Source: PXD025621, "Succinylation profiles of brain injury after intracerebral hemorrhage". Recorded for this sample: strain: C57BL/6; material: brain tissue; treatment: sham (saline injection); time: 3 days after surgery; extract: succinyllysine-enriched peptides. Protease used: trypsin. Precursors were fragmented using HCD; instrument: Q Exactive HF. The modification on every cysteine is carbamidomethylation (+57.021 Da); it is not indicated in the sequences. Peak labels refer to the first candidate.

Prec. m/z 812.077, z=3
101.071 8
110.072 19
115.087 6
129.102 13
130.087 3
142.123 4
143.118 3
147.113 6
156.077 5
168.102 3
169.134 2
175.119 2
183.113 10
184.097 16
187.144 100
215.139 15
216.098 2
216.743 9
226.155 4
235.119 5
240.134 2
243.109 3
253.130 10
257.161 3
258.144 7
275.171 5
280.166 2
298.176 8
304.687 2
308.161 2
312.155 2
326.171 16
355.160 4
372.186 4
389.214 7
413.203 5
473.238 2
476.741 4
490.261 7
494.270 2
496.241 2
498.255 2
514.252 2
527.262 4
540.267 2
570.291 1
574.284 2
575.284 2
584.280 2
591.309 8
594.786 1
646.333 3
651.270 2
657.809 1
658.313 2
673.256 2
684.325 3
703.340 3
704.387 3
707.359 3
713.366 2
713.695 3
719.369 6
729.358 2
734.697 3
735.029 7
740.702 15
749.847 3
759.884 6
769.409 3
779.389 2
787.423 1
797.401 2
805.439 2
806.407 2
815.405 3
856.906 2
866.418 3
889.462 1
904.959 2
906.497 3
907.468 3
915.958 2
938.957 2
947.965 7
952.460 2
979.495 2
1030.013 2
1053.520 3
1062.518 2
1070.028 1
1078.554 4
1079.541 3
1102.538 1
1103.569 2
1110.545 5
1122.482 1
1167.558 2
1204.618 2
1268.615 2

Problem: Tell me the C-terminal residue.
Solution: Lysine, i.e. K.

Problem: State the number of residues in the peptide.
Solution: 21 amino acid residues.

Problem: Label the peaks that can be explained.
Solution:
147.113,y1 +K
275.171,y2 +Q
389.214,y3 +N
490.261,y4 +T
591.309,y5 +T
704.387,y6 +L
805.439,y7 +T
906.497,y8 +T
1053.520,y9 +M[+15.9949]
527.262,y9++
1167.558,y10 +N
584.280,y10++
1268.615,y11 +T
703.340,y12++ +H
759.884,y13++ +L
947.965,y17++
1110.545,y19++ +PK[+100.0160]
740.702,y19+++
215.139,b2 +TI
815.405,b7
129.102,y1-H2O
130.087,y1-NH3
257.161,y2-H2O
258.144,y2-NH3
372.186,y3-NH3
473.238,y4-NH3
574.284,y5-NH3
787.423,y7-H2O
889.462,y8-NH3
1103.569,y10-CH4SO
1204.618,y11-CH4SO
915.958,y17-CH4SO++
938.957,y17-H2O++
797.401,b7-H2O
575.284,b10-NH3++
856.906,b15-H2O++
187.144,a2
806.407,precursor-NH3+++
216.098,TN internal
243.109,NQ internal
298.176,PK[+100.0160]-CO internal
326.171,PK[+100.0160] internal
413.203,PK[+100.0160]S internal
514.252,PK[+100.0160]ST internal
101.071,Q immonium
110.072,H immonium

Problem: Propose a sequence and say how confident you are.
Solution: TIPK[+100.0160]STSTLHTNM[+15.9949]TTLTTNQK - 0.99